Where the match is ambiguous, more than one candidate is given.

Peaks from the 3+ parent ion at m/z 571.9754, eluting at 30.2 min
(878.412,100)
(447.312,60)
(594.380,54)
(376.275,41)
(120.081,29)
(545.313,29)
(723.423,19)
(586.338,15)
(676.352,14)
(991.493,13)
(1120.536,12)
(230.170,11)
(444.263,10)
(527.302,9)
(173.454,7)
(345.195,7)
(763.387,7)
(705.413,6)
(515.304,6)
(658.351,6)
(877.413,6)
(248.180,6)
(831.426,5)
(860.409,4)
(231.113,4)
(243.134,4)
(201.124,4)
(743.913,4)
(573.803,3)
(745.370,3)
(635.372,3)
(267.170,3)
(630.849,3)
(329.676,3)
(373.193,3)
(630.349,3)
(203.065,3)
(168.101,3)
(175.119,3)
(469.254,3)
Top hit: [TMT6plex]-DVTMSDLEFAK[TMT6plex]
ID confidence: 99%
Elemental formula: C70[13C]8H126N14[15N]2O24S; Matched intensity: 82%; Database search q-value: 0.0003; Neutral mass: 1712.904 Da
Marked peaks:
878.412: b6
447.312: y2
594.380: y3
376.275: y1
120.081: imm. F
545.313: b3
723.423: y4
676.352: b4
991.493: b7
1120.536: b8
230.170: cleaved tag
444.263: b2
527.302: b3-H2O
345.195: b1
763.387: b5
705.413: y4-H2O
243.134: internal LE
201.124: internal VT
745.370: b5-H2O
203.065: internal SD

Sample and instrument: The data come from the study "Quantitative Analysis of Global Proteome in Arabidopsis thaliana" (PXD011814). The biological material was derived from Arabidopsis thaliana. Sample details: material: seedling. Proteins were subjected to digestion with trypsin. Instrument = Q Exactive; fragmentation = HCD.